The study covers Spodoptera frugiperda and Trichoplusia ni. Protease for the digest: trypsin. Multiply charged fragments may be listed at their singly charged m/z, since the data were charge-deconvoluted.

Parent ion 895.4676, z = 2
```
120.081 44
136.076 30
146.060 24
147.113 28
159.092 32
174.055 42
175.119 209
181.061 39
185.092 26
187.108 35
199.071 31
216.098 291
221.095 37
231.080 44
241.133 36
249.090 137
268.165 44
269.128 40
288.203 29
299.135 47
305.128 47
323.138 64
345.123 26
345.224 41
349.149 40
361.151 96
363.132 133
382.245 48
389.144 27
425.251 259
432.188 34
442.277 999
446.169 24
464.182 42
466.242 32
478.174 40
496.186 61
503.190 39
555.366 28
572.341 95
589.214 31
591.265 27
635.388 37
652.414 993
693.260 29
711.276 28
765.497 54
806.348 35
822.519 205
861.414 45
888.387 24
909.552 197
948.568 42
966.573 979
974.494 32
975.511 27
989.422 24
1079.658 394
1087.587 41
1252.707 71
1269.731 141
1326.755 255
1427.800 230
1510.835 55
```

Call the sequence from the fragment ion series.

The neutral mass is 1788.921 Da for the 2+ precursor at m/z 895.4676.

y series, read from the C-terminus, starting from water plus a proton (19.018):
y1 175.119: +156.101 = R
y2 288.203: +113.084 = L/I
y3 345.224: +57.021 = G
y4 442.277: +97.053 = P
y5 555.366: +113.089 = L/I
y6 652.414: +97.048 = P
y7 765.497: +113.083 = L/I
y8 822.519: +57.022 = G
y9 909.552: +87.033 = S
y10 966.573: +57.021 = G
y11 1079.658: +113.085 = L/I
y12 1269.731: +190.073 = W(+3.99)
y13 1326.755: +57.024 = G
y14 1427.800: +101.045 = T
The whole peptide (MH+) lies 362.13 above the last y ion, matching a stretch that the mass alone does not identify

We read the b series from the N-terminus, starting from a proton (1.007):
b2 216.098: +215.091 = possibly N + T, or Q + S
b3 363.132: +147.034 = M(+15.99)
b4 464.182: +101.050 = T
b ion 711.276: +247.094 = a stretch that the mass alone does not identify

What the steps support is {215.091}M(ox)TGW(kyn)LGSGLPLPGLR; they leave the rest open. L = Leu or Ile.

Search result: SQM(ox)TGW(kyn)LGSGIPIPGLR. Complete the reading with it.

215.091: SQ, 215.091 by calculation
Peptide mass: 1788.919 Da (calculated).

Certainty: 90%
Identified fragments:
immonium W	159.092
y1	175.119
b2-NH3	199.071
b2	216.098
int. M(ox)T-CO	221.095
int. M(ox)T-H2O	231.080
int. M(ox)T	249.090
int. GIP	268.165
y2	288.203
b3-CH4SO	299.135
b3-H2O	345.123
y3	345.224
int. TGW(kyn)	349.149
b3	363.132
y4-NH3	425.251
y4	442.277
b4-H2O	446.169
b4	464.182
int. M(ox)TGW(kyn)	496.186
b5-H2O	503.190
y5	555.366
y6-NH3	635.388
y6	652.414
b6-H2O	693.260
b6	711.276
y7	765.497
b7-H2O	806.348
y8	822.519
y9	909.552
y10-H2O	948.568
y10	966.573
y11	1079.658
y12-NH3	1252.707
y12	1269.731
y13	1326.755
y14	1427.800
y15-CH4SO	1510.835